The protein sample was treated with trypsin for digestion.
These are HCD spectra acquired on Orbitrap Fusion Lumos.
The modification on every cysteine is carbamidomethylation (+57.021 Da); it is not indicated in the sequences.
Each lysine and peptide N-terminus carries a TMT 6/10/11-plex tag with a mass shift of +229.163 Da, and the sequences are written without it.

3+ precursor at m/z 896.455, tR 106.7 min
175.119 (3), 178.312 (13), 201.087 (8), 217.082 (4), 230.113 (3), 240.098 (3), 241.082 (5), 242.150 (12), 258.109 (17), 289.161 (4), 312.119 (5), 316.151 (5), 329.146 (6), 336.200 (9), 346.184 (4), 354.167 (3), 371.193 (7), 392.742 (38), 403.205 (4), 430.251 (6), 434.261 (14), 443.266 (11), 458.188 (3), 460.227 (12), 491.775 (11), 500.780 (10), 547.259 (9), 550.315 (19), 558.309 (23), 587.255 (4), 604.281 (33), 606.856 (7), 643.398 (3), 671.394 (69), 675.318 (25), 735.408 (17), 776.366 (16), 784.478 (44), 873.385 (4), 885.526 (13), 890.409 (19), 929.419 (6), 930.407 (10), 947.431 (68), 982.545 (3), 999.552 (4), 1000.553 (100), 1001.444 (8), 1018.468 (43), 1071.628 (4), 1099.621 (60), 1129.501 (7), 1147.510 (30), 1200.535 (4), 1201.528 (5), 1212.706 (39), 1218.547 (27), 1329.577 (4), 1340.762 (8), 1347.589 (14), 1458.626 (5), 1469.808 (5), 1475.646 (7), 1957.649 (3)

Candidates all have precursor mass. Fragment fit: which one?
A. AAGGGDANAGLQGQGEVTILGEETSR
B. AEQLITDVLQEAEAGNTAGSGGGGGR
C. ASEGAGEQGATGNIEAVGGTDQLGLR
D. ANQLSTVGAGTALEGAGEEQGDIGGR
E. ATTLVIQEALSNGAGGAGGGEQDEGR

Candidate B, AEQLITDVLQEAEAGNTAGSGGGGGR. Matched b and y ions: 1 for A, 26 for B, 1 for C, 3 for D and 2 for E.

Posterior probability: 99%
Fragment matches: 175.119 y1, 289.161 y3, 346.184 y4, 403.205 y5, 460.227 y6, 547.259 y7, 604.281 y8, 675.318 y9, 776.366 y10, 890.409 y11, 947.431 y12, 1018.468 y13, 1147.510 y14, 1218.547 y15, 1347.589 y16, 1475.646 y17, 430.251 b2, 558.309 b3, 671.394 b4, 784.478 b5, 885.526 b6, 1000.553 b7, 1099.621 b8, 1212.706 b9, 1340.762 b10, 1469.808 b11, 587.255 y8-17, 873.385 y11-17, 929.419 y12-18, 930.407 y12-17, 1001.444 y13-17, 1129.501 y14-18, 1200.535 y15-18, 1201.528 y15-17, 1329.577 y16-18, 1458.626 y17-17, 982.545 b7-18, 643.398 a4, 1071.628 a8, 201.087 int EA, 217.082 int TD, 230.113 int TAG, 240.098 int EQ-18, 242.150 int QL, 258.109 int EQ, 316.151 int TDV, 329.146 int QEA, 371.193 int EQL, 458.188 int QEAE